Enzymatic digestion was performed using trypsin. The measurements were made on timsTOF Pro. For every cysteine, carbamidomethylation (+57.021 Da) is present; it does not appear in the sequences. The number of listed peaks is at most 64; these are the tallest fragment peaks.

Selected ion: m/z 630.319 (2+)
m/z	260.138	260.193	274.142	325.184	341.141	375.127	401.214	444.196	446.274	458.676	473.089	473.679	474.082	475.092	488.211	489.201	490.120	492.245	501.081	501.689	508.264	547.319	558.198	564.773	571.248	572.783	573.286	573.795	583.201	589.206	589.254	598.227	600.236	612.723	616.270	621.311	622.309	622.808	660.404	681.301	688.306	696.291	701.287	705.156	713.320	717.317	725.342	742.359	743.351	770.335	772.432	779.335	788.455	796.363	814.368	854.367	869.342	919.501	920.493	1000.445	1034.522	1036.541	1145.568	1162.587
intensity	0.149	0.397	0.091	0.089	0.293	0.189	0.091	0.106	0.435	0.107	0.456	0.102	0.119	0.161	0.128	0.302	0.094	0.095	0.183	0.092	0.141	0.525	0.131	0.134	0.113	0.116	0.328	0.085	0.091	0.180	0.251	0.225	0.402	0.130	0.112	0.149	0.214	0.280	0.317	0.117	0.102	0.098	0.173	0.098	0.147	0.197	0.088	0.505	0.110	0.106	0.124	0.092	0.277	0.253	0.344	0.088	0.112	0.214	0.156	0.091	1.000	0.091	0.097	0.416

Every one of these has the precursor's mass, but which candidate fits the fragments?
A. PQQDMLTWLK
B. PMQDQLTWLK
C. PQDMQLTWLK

Candidate C: PQDMQLTWLK. Looking at matched b and y ions, we get 10 for A, 10 for B and 13 for C.

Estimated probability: 99%
Annotated peaks: 260.193 y2; 341.141 b3; 375.127 internal QDM; 401.214 internal LTW; 446.274 y3; 488.211 internal DMQL; 547.319 y4; 572.783 y9-H2O^2; 573.286 y9-NH3^2; 583.201 b5-NH3; 600.236 b5; 621.311 precursor-H2O^2; 660.404 y5; 696.291 b6-NH3; 713.320 b6; 788.455 y6; 796.363 b7-H2O; 814.368 b7; 919.501 y7; 1000.445 b8; 1034.522 y8; 1145.568 y9-NH3; 1162.587 y9